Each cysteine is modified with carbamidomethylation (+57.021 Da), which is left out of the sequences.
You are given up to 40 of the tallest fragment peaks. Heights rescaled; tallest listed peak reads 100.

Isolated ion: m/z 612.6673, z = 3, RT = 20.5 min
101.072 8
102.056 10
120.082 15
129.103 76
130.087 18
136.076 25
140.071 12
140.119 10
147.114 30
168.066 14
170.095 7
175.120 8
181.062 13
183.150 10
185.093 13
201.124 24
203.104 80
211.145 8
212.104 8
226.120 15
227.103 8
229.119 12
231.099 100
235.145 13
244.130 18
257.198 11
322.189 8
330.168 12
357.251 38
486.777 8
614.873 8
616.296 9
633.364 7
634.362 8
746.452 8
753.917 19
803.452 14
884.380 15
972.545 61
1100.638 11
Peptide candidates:
1) TEVYDKKPELFEPLK | very strong, 99%
Mods: none; Chemical formula: C86H134N18O26; Precursor error: +4.6 ppm; Bond coverage: 9 of 14; Measured neutral mass: 1834.980 Da
Assigned peaks: y1 = 147.114; y3 = 357.251; y5 = 633.364; y6 = 746.452; y8 = 972.545; y8^2 = 486.777; y9 = 1100.638; y10^2 = 614.873; y12^2 = 753.917; y13^2 = 803.452; b2 = 231.099; b3 = 330.168; y1-H2O = 129.103; y1-NH3 = 130.087; a2 = 203.104; int. PL-CO = 183.150; int. EV-CO = 201.124; int. PL = 211.145; int. PE = 227.103; int. EV = 229.119; int. DK = 244.130; int. KK = 257.198; int. PELFE = 616.296; Imm-E = 102.056; Imm-F = 120.082; Imm-Y = 136.076

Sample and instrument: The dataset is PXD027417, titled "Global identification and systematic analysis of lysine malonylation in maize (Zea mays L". Species sampled: Zea mays. The peptides result from digestion with trypsin. Instrument: Q Exactive Plus, HCD.